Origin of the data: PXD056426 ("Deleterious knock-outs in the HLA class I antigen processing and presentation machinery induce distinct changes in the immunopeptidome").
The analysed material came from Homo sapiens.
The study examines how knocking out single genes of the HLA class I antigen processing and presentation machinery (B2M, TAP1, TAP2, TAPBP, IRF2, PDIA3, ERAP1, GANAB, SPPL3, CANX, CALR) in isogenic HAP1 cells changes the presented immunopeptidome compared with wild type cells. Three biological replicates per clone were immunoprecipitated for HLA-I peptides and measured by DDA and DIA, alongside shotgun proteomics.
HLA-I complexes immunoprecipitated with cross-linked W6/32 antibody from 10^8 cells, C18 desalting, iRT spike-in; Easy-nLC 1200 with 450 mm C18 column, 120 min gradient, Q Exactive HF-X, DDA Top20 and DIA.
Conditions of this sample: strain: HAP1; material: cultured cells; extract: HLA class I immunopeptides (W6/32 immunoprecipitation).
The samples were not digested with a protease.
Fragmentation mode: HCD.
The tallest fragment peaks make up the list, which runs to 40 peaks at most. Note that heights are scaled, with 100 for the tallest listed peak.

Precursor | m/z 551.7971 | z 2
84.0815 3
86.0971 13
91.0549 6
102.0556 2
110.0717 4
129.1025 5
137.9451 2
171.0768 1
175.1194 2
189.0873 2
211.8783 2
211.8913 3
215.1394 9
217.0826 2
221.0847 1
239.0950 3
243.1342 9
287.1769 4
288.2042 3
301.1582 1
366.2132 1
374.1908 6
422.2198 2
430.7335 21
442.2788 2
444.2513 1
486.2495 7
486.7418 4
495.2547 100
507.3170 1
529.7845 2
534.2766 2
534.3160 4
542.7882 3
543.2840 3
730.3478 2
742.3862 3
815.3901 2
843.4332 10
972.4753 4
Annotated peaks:
y2 +RL 288.2042
y4^2+ +RE 287.1769
y7^2+ +TGE 430.7335
y8^2+ +E 495.2547
b2 +IE 243.1342
b7 815.3901
b8^2+ +R 486.2495
y6-17 742.3862
y7-17 843.4332
y7-17^2+ 422.2198
y8-17 972.4753
y8-17^2+ 486.7418
a2 215.1394
p-18^2+ 542.7882
p-17^2+ 543.2840
L/I immonium 86.0971
E immonium 102.0556
Top candidate: IETGERERL
Est. probability: 99%
PTMs: none | Molecular formula: C45H79N15O17 | Calculated mass: 1101.5778 Da | Intensity explained: 77% | Bonds covered: 5 of 8 | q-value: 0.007 | From protein: Transcription and mRNA export factor ENY2 (ENY2, Q9NPA8) | Protein positions: 21-29 | Organism: Homo sapiens | Order not shown by the fragments: T3-E5, R6-E7